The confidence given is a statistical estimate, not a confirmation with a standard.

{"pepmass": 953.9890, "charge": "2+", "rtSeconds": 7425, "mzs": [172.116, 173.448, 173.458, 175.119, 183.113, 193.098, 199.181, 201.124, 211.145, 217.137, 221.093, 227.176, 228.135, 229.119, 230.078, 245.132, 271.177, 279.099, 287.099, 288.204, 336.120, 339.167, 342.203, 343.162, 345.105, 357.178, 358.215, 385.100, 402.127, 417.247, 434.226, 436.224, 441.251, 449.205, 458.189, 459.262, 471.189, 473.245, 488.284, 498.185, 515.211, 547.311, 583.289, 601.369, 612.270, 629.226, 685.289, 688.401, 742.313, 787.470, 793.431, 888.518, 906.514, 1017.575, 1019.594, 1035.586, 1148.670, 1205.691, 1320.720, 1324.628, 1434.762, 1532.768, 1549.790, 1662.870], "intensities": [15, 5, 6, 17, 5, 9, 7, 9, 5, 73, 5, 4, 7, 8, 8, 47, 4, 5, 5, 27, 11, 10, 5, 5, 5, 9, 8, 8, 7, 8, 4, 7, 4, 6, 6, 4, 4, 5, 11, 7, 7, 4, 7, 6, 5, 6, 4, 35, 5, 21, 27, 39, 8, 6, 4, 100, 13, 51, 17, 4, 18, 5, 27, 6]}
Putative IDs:
1) EVQLIDDFSAELLGETK, highly likely
Modifications: none
Intensity explained: 6%
Bond coverage: 5 of 16
Organism: Fusobacterium nucleatum
Annotated peaks: {"b3-H2O": 339.167, "a2": 201.124, "b3": 357.178, "b2": 229.119, "y4": 434.226, "y12": 1324.628, "y5": 547.311}
Probable co-eluting peptide: MLIDNDGIFTVSLAELR [z=2] - y1 175.119, b2 245.132, y2 288.204, b3 358.215, y3 417.247, b4 473.245, y4 488.284, y5 601.369, y6 688.401, y7 787.470, y8 888.518, y9 1035.586, y10 1148.670, y11 1205.691, y12 1320.720, y13 1434.762, y14 1549.790, y15 1662.870

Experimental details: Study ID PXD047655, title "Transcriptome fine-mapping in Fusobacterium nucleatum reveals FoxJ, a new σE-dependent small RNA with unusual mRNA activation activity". Sample from Fusobacterium nucleatum subsp. nucleatum ATCC 23726. Sample conditions: strain: ATCC 23726; material: cells; genome: NZ_CP028109.1. Proteolysis was carried out with trypsin. Acquisition: HCD on Orbitrap Fusion.